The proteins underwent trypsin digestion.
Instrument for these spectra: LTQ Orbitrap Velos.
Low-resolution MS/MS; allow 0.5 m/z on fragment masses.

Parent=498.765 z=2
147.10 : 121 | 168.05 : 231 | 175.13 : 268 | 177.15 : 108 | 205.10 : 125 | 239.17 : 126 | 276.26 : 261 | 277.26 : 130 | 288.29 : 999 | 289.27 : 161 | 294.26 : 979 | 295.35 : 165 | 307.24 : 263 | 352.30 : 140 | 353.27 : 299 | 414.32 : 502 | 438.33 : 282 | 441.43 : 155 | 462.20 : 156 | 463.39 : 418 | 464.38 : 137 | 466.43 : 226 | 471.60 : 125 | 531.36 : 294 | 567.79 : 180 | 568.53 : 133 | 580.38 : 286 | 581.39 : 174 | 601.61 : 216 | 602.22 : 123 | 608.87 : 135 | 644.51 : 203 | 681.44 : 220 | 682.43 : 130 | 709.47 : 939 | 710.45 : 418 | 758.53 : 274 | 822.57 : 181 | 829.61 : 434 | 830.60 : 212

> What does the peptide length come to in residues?
Peptide length = 8 residues.

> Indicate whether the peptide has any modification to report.
No, nothing to report.

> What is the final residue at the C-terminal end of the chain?
Arginine, i.e. R.

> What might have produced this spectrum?
VHNDDKLR
P(correct): 0.85
Alternative assignments: anything else 0.15

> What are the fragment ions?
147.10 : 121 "unknown" | 168.05 : 231 "unknown" | 175.13 : 268 "y1" | 177.15 : 108 "unknown" | 205.10 : 125 "unknown" | 239.17 : 126 "unknown" | 276.26 : 261 "unknown" | 277.26 : 130 "unknown" | 288.29 : 999 "y2" | 289.27 : 161 "unknown" | 294.26 : 979 "unknown" | 295.35 : 165 "unknown" | 307.24 : 263 "unknown" | 352.30 : 140 "unknown" | 353.27 : 299 "unknown" | 414.32 : 502 "unknown" | 438.33 : 282 "a4" | 441.43 : 155 "unknown" | 462.20 : 156 "unknown" | 463.39 : 418 "unknown" | 464.38 : 137 "unknown" | 466.43 : 226 "b4" | 471.60 : 125 "unknown" | 531.36 : 294 "y4" | 567.79 : 180 "unknown" | 568.53 : 133 "unknown" | 580.38 : 286 "unknown" | 581.39 : 174 "unknown" | 601.61 : 216 "unknown" | 602.22 : 123 "unknown" | 608.87 : 135 "unknown" | 644.51 : 203 "unknown" | 681.44 : 220 "a6" | 682.43 : 130 "unknown" | 709.47 : 939 "b6" | 710.45 : 418 "b6 M+1" | 758.53 : 274 "unknown" | 822.57 : 181 "b7" | 829.61 : 434 "unknown" | 830.60 : 212 "unknown"

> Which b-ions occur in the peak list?
b4, b6 and b7.

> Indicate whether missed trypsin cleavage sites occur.
The chain stayed uncut after K6, which makes 1.

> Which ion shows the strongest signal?
For m/z 288.29, the assignment is y2: the last 2 residues (LR), charge 1+.

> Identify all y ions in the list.
y1, y2 and y4.